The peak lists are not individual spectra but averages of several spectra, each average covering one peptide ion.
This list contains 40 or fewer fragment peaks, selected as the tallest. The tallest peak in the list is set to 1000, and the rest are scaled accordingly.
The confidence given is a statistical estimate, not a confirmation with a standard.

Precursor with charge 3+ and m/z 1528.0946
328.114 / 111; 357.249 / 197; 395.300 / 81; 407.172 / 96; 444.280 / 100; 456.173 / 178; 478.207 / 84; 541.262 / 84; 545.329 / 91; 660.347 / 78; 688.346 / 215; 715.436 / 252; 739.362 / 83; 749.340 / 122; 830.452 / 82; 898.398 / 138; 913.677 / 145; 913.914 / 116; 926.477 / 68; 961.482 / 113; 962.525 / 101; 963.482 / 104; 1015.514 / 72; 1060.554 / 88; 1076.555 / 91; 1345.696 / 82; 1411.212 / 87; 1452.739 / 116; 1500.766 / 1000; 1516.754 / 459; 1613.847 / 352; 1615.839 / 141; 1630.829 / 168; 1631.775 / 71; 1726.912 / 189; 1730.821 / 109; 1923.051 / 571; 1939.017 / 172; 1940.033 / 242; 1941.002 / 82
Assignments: 357.249 y3 +PIK; 444.280 y4 +S; 545.329 y5 +T; 715.436 y7 +GI; 830.452 y8 +D; 1060.554 y10 +VM; 1500.766 y14; 1613.847 y15 +L; 1726.912 y16 +I; 1923.051 y18 +PV; 407.172 b3 +YWG; 478.207 b4 +A; 688.346 b6 +PI; 660.347 a6; 328.114 PDD internal; 456.173 PDDQ internal
Peptide candidates:
#1 YWGAPIPM(ox)VTLEDGTVM(ox)PTPDDQLPVILPEDVVMDGITSPIK	fair
#2 YWGAPIPMVTLEDGTVM(ox)P(ox)TPDDQLPVILPEDVVMDGITSPIK	speculative
#3 YWGAPIPMVTLEDGTVM(ox)PTP(ox)DDQLPVILPEDVVMDGITSPIK	speculative
Same sequence; the site is what is uncertain.

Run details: The sample originates from Escherichia coli. Tandem mass spectra were obtained by HCD.